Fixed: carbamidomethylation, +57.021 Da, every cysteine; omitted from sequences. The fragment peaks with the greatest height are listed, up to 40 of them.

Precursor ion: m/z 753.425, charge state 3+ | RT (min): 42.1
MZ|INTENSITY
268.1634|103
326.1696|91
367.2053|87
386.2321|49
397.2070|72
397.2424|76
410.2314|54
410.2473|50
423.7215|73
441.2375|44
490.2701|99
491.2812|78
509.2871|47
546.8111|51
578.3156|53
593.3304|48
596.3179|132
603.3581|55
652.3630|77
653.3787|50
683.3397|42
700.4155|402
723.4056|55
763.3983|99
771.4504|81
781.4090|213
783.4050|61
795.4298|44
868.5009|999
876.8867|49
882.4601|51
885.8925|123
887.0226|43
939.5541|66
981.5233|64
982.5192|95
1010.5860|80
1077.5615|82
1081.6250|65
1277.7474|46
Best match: VTPVEAPTSVPVAAAPAPLPAFR
P(correct): 99%
Molecular formula: C105H168N26O29
Calculated monoisotopic mass: 2257.2471 Da
Protein: Cell cycle regulatory protein GcrA (gcrA, A0A0H3C9J4)
Protein positions: 79-101
Taxon: Caulobacter vibrioides
Neutral mass: 2257.253 Da
Order taken from the database: V1-V4, E5-T8, P11-V12, P20-R23
Interpreted peaks: 326.1696 is internal PVE, 386.2321 is y7^2, 397.2070 is internal PVEA, 397.2424 is b4, 490.2701 is y4, 603.3581 is y5, 700.4155 is y6, 723.4056 is y15-H2O^2, 771.4504 is y7, 795.4298 is b8, 868.5009 is y8, 882.4601 is b9, 939.5541 is y9, 981.5233 is b10, 1010.5860 is y10, 1081.6250 is y11, 1277.7474 is y13

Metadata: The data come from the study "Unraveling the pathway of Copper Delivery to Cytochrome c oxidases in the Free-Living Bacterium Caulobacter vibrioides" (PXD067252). Source species: Caulobacter vibrioides NA1000. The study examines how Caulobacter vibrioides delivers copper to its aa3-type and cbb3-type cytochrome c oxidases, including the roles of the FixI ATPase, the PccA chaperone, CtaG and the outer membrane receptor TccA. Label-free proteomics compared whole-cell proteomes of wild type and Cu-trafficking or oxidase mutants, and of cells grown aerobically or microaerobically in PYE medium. The sample: strain: NA1000; material: whole cells. Protease: trypsin. The instrument in this experiment was timsTOF Pro.